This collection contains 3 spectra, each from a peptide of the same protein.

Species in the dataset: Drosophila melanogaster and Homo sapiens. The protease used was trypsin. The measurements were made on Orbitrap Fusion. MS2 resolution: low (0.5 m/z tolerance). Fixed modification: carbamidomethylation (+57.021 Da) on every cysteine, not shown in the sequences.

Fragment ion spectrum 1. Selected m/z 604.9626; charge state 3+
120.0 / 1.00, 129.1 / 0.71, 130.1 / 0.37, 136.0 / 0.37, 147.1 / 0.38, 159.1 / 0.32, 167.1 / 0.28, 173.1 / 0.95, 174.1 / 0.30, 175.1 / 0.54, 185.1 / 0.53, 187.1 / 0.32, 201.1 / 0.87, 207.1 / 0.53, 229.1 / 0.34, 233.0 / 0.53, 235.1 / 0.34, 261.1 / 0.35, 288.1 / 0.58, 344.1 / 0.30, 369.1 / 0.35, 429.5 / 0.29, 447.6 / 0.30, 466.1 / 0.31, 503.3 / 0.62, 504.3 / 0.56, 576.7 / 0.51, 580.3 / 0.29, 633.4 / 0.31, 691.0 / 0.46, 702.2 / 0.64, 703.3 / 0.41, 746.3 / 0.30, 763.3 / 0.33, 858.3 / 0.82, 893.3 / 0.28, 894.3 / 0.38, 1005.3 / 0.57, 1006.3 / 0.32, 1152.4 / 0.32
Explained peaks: y1 +R 175.1, y3 +YQ 466.1, y5 +VH 702.2, y7 +GV 858.3, y7^2 429.5, y8 +F 1005.3, y8^2 503.3, y9 +F 1152.4, y9^2 576.7, y10^2 +I 633.4, y11^2 +D 691.0, b2 +EM 261.1, b3-H2O 344.1, a2 233.0, F immonium 120.0, Y immonium 136.0, y8+i 1006.3
Plausible peptides:
1) EMTADIFFGVVHYQR | 0.99

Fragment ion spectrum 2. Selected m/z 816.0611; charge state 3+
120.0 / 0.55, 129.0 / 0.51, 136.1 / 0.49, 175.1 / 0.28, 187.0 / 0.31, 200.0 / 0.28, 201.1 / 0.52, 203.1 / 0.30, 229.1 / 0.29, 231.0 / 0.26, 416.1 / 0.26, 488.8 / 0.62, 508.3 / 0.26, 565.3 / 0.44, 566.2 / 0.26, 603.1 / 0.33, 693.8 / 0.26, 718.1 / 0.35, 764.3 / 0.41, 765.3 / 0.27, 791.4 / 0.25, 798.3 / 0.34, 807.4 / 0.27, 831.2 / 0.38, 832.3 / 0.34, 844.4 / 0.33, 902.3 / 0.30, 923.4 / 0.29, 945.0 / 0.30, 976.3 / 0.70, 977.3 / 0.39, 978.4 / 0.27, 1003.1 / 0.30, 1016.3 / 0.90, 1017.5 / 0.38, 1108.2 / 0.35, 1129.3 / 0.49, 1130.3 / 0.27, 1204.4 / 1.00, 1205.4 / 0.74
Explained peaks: y1 +R 175.1, y6 764.3, y8 +PD 976.3, y8^2 488.8, y10 +PM 1204.4, y10^2 603.1, b6 718.1, b7 +L 831.2, b7^2 416.1, b8 +A 902.3, b9 +N 1016.3, b10 +L 1129.3, b10^2 565.3, b16^2 923.4, F immonium 120.0, Y immonium 136.1, y8+i 977.3, b10+i 1130.3, y10+i 1205.4
Plausible peptides:
1) THFMSNLANLIPMPDYNQSPR | 0.99

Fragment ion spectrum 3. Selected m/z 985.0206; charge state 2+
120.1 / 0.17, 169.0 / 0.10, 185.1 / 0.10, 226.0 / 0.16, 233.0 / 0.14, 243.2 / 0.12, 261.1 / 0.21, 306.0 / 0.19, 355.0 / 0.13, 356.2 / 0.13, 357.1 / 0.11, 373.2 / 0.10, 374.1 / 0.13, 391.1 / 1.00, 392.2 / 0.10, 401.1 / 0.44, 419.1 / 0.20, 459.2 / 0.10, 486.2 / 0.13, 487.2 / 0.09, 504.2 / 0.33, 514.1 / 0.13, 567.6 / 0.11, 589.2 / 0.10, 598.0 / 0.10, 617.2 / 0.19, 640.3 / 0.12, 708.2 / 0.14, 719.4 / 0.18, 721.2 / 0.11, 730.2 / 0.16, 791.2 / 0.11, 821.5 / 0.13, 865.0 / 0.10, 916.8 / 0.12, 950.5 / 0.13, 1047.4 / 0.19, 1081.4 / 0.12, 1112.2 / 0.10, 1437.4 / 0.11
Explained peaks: y3 +PFK 391.1, y4 +I 504.2, y6 +GF 708.2, y7 +I 821.5, y8 +E 950.5, y9 +M 1081.4, y12^2 +PQM 719.4, b2 +IF 261.1, b4 +GT 419.1, y3-H2O 373.2, y3-NH3 374.1, y4-H2O 486.2, b2-H2O 243.2, b4-H2O 401.1, b5-H2O 514.1, a2 233.0, F immonium 120.1, y3+i 392.2
Plausible peptides:
1) IFGTLPQMMEIGFIPFK | 0.99

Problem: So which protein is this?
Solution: DNA-directed RNA polymerase I subunit RPA2 (Polr1B, P20028, Drosophila melanogaster).

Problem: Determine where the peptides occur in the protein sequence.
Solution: IFGTLPQMMEIGFIPFK (584-600), THFMSNLANLIPMPDYNQSPR (662-682), EMTADIFFGVVHYQR (978-992).

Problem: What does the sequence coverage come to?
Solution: Sequence coverage: 53/1129 residues, 5%.